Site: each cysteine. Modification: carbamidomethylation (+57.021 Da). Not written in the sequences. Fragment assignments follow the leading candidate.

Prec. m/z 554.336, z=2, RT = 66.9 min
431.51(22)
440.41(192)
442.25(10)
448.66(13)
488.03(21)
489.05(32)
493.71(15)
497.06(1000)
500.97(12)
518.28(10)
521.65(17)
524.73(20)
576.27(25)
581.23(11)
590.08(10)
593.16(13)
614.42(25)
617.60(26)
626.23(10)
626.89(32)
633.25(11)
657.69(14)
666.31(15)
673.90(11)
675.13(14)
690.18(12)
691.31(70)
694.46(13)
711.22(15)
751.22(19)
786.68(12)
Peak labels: y9++ = 497.06
Possible sequences: {"DPALLRPGRL": 0.60, "DPALIRPGRI": 0.30, "DPALLRPGRI": 0.05}
The sequence fits with Ile and with Leu.
Measured neutral mass: 1106.657 Da

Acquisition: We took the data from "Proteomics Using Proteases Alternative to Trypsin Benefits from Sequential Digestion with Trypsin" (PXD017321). The specimen is from Schizosaccharomyces pombe OY26. Sample conditions: strain: oy26; material: whole cell lysate; extract: in-gel digest with AspN. The protease used was Asp-N. The peptide ions were fragmented by CID; the mass spectrometer was LTQ Orbitrap Elite. Fragments were measured at unit resolution, so match them within 0.5 m/z.